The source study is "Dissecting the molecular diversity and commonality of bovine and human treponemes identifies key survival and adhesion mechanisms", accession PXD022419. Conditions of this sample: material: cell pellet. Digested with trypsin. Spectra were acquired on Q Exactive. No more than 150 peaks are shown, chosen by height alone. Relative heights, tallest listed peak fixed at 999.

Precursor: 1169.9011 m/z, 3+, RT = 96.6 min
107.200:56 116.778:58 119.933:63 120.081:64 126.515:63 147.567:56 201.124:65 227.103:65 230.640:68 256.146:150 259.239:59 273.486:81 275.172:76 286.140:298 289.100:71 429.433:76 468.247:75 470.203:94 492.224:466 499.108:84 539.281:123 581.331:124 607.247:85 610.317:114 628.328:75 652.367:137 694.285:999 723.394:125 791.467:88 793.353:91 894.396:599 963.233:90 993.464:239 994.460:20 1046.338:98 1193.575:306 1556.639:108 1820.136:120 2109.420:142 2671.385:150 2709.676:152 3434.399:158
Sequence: DGILAASILLGFPWADC[+57.0215]EDNGVSIVTVSDGC[+57.0215]QK
Reliability: 90%
Other contenders: none in contention
Chemical formula: C152H239N39O52S2 | Calculated mass: 3506.6698 Da | Intensity explained: 60% | Bond coverage: 10 of 32 | Residues the ladder does not order: D1-I3, L4-S7, I8-V22, S23-I24, G30-C31, Q32-K33
Annotation:
| m/z | ion |
|---|---|
| 120.081 | F immonium |
| 201.124 | internal SI |
| 275.172 | y2 |
| 286.140 | b3 |
| 470.203 | internal PWAD |
| 492.224 | y4 |
| 607.247 | y5 |
| 610.317 | b7-H2O |
| 628.328 | b7 |
| 694.285 | y6 |
| 723.394 | b8-H2O |
| 793.353 | y7 |
| 894.396 | y8 |
| 993.464 | y9 |
| 994.460 | y9 13C |
| 1193.575 | y11 |